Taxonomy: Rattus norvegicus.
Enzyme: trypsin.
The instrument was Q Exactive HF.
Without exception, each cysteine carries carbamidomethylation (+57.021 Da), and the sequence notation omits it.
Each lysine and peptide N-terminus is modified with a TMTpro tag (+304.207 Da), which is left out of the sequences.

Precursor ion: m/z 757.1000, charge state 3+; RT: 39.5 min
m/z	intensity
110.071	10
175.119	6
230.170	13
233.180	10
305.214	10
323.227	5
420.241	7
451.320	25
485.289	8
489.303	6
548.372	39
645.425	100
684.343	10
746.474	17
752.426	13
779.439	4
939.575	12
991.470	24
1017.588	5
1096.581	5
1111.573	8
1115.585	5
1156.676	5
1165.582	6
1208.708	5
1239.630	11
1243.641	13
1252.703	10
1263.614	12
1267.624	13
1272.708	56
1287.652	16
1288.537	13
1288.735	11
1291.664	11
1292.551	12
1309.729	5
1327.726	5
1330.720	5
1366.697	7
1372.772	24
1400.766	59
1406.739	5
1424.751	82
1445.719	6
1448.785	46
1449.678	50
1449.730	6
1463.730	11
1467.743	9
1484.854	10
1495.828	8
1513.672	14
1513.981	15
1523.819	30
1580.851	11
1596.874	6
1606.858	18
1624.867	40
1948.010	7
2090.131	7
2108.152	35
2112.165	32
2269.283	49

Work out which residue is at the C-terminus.
Lysine (K)

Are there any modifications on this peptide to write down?
No modifications to list.

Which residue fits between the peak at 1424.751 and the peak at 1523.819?
Observed difference: 99.068. Matching residue: valine (V). Residue mass: 99.068.

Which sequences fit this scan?
DKSPSEGDVTPPK
P(correct): 99%

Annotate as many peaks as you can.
[(305.21, "whole tag"), (420.24, "b1"), (451.32, "y1"), (548.37, "y2"), (645.43, "y3"), (746.47, "y4"), (939.58, "b3"), (1017.59, "y7"), (1252.70, "b6"), (1309.73, "b7"), (1330.72, "y10"), (1406.74, "b8-18"), (1424.75, "b8"), (1495.83, "a9"), (1523.82, "b9"), (1596.87, "a10"), (1606.86, "b10-18"), (1624.87, "b10"), (2269.28, "parent")]

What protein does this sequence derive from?
CRACD like (Cracdl, A0A8I6AQQ3), residues 574 to 586; it is shared, with other genes numbering 1.

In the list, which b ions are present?
b1, b3, b6, b7, b8, b9 and b10.